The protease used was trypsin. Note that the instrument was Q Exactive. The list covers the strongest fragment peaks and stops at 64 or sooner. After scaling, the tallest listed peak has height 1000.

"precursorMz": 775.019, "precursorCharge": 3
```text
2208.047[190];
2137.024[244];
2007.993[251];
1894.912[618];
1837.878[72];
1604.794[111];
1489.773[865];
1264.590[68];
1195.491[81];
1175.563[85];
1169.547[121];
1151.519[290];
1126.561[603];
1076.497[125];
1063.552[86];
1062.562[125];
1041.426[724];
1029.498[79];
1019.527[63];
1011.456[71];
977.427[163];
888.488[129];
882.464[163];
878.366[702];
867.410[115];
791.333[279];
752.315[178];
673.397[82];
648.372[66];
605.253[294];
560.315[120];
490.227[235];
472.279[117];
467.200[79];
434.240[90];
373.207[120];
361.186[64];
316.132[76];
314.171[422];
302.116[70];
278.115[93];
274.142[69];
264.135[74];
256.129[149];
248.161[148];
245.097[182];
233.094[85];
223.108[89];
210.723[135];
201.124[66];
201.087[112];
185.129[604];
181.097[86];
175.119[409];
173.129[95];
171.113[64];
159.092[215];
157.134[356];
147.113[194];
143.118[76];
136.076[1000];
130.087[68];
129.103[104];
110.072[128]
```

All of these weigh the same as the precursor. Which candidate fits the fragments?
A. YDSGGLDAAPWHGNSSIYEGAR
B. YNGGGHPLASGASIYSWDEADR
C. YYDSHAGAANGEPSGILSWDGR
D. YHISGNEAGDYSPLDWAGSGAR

B, peptide YNGGGHPLASGASIYSWDEADR.

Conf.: 0.99
Assignments: {"y(1)": 175.12, "y(3)": 361.19, "y(3)^2+": 181.10, "y(4)": 490.23, "y(5)": 605.25, "y(6)": 791.33, "y(7)": 878.37, "y(8)": 1041.43, "b(2)": 278.12, "b(9)": 867.41, "b(11)": 1011.46, "b(13)": 1169.55, "b(13)-18": 1151.52, "immonium H": 110.07, "immonium Y": 136.08, "immonium W": 159.09}